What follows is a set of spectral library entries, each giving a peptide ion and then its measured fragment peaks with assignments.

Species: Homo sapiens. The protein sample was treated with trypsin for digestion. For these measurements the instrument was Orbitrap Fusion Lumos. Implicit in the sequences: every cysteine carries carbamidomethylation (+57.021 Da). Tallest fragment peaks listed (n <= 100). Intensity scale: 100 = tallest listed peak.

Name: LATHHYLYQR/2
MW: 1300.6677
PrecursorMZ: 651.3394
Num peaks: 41
129.102 33
147.111 7
157.738 7
159.091 10
175.118 34 y1
178.193 22
178.792 7
185.129 10 b2
239.113 11
273.134 45
275.126 8
301.128 49
395.243 9
405.223 8 b4-H2O
406.939 8
437.742 9
508.755 21 y7(2+)
531.242 27
559.279 15 y8(2+)
577.284 8
579.327 12 y4
595.301 9
600.344 22
630.286 97
633.328 9
634.295 13
642.335 26 parent-H2O(2+)
642.821 24 parent-NH3(2+)
646.203 9
715.379 13
723.355 11 b6
742.389 56 y5
835.379 11
844.414 21
879.447 66 y6
959.440 100
964.403 12
1006.344 9
1016.493 14 y7
1061.474 59
1122.507 93
Conf.: 99%